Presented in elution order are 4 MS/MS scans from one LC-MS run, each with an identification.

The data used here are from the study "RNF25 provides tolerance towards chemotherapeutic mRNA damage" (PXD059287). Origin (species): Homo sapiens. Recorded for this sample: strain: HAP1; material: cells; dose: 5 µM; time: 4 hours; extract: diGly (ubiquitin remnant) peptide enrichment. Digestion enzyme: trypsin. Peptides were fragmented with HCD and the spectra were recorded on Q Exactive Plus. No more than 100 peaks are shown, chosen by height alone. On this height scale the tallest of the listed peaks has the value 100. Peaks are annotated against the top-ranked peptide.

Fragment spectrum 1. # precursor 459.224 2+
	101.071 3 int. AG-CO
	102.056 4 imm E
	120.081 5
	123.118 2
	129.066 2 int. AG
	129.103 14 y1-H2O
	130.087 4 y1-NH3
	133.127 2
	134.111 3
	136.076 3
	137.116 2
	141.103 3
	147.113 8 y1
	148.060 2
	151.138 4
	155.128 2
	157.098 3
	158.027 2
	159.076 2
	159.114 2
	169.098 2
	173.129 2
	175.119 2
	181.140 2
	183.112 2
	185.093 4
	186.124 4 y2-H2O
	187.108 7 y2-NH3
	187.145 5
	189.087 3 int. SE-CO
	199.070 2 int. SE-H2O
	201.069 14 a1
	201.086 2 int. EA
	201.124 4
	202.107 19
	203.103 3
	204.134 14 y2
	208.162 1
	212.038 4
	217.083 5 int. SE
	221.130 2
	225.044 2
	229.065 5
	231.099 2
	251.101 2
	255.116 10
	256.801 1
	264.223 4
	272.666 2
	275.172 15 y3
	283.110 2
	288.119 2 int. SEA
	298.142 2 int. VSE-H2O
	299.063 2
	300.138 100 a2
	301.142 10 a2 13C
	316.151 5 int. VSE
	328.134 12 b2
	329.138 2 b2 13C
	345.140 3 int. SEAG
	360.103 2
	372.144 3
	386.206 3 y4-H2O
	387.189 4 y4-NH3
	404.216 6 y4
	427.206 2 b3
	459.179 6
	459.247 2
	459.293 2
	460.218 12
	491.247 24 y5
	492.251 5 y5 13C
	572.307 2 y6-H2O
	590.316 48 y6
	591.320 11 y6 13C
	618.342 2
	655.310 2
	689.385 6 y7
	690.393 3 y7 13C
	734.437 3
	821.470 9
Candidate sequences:
1. C[+125.0477]VVSEAGK (90%)

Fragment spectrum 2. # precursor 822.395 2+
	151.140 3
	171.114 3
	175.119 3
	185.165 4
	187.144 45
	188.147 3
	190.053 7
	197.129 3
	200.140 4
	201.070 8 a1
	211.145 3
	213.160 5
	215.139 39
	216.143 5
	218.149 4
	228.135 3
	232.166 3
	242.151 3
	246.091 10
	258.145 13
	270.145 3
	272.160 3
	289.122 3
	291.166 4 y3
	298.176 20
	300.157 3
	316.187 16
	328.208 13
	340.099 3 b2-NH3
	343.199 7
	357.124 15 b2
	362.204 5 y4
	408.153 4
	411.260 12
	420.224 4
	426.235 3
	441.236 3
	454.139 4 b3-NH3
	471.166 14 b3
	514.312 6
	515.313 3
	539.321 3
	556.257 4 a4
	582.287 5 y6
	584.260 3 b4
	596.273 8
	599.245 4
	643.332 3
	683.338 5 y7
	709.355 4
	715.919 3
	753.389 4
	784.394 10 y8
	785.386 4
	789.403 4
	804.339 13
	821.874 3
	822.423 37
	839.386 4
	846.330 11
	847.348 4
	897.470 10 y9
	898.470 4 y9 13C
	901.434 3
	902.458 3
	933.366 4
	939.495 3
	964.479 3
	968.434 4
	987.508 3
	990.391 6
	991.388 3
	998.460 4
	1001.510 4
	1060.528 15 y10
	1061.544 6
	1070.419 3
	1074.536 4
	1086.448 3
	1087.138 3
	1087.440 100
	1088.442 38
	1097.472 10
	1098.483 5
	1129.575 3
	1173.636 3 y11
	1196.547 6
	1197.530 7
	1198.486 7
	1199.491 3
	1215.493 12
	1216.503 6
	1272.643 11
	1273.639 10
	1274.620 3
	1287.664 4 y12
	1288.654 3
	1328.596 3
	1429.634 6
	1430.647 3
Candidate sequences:
1. C[+125.0477]QNIYLTTGYAGSK (90%)
Probable second peptide in the scan: GGLGYVEETSEFEAR/2 at m/z 822.39, with y1 = 175.119; b3 = 228.135; y7 = 839.386; y8 = 968.434; y9 = 1097.472; y10 = 1196.547

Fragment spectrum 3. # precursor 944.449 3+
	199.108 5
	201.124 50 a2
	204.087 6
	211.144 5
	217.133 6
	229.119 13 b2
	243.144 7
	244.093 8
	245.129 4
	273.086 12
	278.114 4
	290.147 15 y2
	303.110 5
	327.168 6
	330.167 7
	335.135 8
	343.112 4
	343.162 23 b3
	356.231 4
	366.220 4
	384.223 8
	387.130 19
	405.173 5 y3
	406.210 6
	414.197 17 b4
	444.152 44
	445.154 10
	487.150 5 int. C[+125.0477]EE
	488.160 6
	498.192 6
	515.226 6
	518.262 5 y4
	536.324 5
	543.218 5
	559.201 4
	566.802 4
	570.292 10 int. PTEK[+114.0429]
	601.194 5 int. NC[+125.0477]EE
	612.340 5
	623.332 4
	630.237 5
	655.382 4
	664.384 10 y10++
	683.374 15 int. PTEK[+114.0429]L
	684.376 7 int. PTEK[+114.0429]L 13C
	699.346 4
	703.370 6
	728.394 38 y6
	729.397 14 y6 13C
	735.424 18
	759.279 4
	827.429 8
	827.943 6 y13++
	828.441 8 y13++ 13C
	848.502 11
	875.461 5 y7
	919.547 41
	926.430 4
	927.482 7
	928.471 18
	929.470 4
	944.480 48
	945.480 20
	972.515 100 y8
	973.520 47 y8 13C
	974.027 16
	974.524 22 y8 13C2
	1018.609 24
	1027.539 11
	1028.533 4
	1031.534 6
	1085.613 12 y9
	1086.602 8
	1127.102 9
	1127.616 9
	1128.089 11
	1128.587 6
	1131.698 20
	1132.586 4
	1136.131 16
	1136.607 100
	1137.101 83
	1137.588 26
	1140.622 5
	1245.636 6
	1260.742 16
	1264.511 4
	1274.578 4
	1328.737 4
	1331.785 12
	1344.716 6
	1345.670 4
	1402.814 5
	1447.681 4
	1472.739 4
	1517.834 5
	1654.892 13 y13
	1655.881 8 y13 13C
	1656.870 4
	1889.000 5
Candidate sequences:
1. DINAYNC[+125.0477]EEPTEK[+114.0429]LPFPIIDDR (90%)

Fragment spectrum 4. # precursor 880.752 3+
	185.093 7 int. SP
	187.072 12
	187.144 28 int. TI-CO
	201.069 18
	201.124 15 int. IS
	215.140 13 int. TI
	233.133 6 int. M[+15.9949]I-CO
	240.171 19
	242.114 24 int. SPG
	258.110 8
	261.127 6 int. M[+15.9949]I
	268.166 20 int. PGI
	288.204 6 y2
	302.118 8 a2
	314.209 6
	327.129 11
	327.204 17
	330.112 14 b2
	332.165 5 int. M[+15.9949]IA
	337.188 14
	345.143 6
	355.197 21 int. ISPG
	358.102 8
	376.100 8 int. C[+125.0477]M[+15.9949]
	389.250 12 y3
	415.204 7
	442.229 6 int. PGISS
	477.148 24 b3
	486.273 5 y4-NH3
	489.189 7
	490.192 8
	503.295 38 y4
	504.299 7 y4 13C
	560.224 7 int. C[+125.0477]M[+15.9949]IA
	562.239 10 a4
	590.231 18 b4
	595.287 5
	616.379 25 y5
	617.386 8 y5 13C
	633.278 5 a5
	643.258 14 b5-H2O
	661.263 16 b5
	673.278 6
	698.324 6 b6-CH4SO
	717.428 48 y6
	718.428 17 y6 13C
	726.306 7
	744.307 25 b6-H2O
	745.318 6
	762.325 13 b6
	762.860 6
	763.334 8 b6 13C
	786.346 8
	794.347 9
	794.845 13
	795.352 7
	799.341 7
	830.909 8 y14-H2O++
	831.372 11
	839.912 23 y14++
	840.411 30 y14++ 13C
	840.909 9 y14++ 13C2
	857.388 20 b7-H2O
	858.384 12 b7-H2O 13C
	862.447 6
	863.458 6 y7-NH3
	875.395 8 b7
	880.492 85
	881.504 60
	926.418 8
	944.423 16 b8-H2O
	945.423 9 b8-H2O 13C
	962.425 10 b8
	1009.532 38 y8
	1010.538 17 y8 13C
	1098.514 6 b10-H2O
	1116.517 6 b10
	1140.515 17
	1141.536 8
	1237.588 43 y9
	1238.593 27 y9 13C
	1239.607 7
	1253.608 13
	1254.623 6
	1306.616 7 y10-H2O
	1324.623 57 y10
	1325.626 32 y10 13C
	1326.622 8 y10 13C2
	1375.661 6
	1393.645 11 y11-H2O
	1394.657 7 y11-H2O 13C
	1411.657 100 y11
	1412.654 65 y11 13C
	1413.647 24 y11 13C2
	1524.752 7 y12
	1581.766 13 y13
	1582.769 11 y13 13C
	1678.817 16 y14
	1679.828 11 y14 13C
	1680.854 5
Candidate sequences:
1. TC[+125.0477]M[+15.9949]IATISPGISSC[+125.0477]EYTLNTLR (90%)